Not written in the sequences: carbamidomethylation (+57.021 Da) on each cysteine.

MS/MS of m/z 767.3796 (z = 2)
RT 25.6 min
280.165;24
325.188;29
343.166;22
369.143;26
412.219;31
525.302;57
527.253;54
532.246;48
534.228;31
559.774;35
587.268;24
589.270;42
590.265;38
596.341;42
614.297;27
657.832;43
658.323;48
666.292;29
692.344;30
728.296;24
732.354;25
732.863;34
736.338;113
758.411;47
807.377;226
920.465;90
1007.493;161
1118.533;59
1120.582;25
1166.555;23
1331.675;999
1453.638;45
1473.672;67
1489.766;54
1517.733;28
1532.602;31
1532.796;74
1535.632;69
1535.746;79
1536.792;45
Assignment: AMPNLSIAFGNNER
Match confidence: secure
Modifications: none | Intensity explained: 64% | Cleavages seen: 8 of 13 | Measured neutral mass: 1532.745 Da | Order not shown by the fragments: A1-M2, P3-N4, N11-R14
Peak labels: 325.188 = int. PNL | 412.219 = int. PNLS | 525.302 = int. PNLSI | 532.246 = y4+ | 589.270 = y5+ | 596.341 = int. PNLSIA | 614.297 = b6+ | 657.832 = y12-NH3++ | 736.338 = y6+ | 807.377 = y7+ | 920.465 = y8+ | 1007.493 = y9+ | 1120.582 = y10+ | 1331.675 = y12+

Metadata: Digestion enzyme: trypsin. Mass spectrometer: timsTOF Pro.